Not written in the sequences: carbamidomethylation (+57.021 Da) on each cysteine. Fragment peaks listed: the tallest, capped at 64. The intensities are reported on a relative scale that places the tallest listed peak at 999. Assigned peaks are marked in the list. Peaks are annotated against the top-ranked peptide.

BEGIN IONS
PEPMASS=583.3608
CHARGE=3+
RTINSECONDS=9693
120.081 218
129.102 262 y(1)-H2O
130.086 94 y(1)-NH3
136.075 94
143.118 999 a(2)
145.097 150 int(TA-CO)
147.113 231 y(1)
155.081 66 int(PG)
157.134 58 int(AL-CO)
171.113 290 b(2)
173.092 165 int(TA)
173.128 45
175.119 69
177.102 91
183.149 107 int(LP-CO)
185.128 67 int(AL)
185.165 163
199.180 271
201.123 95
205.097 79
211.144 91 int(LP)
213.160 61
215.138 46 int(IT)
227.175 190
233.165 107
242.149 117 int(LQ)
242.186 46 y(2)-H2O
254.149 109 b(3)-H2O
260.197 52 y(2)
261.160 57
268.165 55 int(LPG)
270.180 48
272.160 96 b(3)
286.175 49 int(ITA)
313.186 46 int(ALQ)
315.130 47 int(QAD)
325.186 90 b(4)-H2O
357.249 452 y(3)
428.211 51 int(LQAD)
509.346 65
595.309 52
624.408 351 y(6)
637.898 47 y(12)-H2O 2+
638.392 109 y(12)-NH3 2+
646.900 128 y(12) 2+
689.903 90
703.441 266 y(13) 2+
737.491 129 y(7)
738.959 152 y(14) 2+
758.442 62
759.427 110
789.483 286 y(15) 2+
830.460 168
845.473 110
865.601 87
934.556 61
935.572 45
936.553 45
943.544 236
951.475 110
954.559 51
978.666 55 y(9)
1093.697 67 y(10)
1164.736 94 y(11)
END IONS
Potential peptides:
1) GITALQADIKLPGIPIK | high
PTMs: none; Calculated monoisotopic mass: 1747.0608 Da; Intensity explained: 66%; Bonds covered: 12 of 16; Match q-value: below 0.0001; Source protein: Polyribonucleotide nucleotidyltransferase 1, mitochondrial (PNPT1, Q8TCS8); Organism: Homo sapiens; Measured neutral mass: 1747.061 Da; Order not fixed by the main ion series: G1-I2, I9-K10, P12-I14

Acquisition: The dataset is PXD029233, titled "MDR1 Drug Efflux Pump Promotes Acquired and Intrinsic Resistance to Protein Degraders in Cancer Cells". Sample: Homo sapiens. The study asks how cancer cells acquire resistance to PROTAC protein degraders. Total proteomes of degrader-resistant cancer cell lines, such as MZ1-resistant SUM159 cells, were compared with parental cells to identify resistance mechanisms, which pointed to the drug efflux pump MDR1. Protease used: trypsin. MS/MS fragmentation: HCD.